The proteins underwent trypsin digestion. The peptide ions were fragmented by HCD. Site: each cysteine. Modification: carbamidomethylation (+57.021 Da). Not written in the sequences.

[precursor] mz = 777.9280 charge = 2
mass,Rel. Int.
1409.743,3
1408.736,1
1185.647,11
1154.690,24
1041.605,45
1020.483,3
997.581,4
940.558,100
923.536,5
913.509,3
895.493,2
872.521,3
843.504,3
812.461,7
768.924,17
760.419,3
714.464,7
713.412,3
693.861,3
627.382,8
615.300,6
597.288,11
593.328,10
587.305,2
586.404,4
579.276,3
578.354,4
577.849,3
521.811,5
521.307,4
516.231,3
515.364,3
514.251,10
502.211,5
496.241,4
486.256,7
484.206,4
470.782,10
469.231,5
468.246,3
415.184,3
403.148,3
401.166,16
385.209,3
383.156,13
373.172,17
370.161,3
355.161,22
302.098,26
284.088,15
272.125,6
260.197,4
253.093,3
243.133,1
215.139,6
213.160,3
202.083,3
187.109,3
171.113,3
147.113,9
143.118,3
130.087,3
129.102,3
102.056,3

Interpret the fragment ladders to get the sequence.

Precursor (2+) at m/z 777.9280: neutral mass 1553.841 Da.

y series, C-terminal end first, starting from the mass of water plus a proton (19.018):
y1 147.113: +128.095 = K
y2 260.197: +113.084 = L/I
y4 515.364: +255.167 = a gap (could be R + V, in either order)
y5 586.404: +71.040 = A
y6 714.464: +128.060 = Q
y7 843.504: +129.040 = E
y8 940.558: +97.054 = P
y9 1041.605: +101.047 = T
y10 1154.690: +113.085 = L/I
Mass difference, last y ion to MH+: 400.16 = a stretch that the mass alone does not identify

b ions in order from the N-terminus, measured from a proton (1.007):
b? 302.098: +301.091 = a gap (could be D + W, in either order)
b? 401.166: +99.068 = V
b? 514.251: +113.085 = L/I
b? 615.300: +101.049 = T
b? 1408.736: +793.436 = a stretch that the mass alone does not identify
From the final b ion to the full peptide (MH+, water subtracted): 128.10 = K

The steps fix <301.091>VLTPEQA<255.167>LK, where a mass stands for residues that they leave open. L is written for L/I.

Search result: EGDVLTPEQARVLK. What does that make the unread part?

EGD weighs 301.091, for the gap of 301.091.
RV weighs 255.170, for the gap of 255.167.
The whole peptide comes to 1553.841 Da, against 1553.841 measured.

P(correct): 99%
Ions assigned: y1 at 147.113, y2 at 260.197, y4 at 515.364, y5 at 586.404, y6 at 714.464, y7 at 843.504, y8 at 940.558, y8 2+ at 470.782, y9 at 1041.605, y9 2+ at 521.307, y10 at 1154.690, y10 2+ at 577.849, y11 2+ at 627.382, y13 2+ at 713.412, b3 at 302.098, b4 at 401.166, b5 at 514.251, b6 at 615.300, b13 at 1408.736, y1-H2O at 129.102, y1-NH3 at 130.087, y8-NH3 at 923.536, b3-H2O at 284.088, b4-H2O at 383.156, b5-H2O at 496.241, b6-H2O at 597.288, a1 at 102.056, a4 at 373.172, a5 at 486.256, a6 at 587.305, precursor-H2O 2+ at 768.924, VL internal at 213.160, LT internal at 215.139, GDV internal at 272.125, PEQ internal at 355.161, GDVL internal at 385.209, y9 2+ M+1 at 521.811, y10 2+ M+1 at 578.354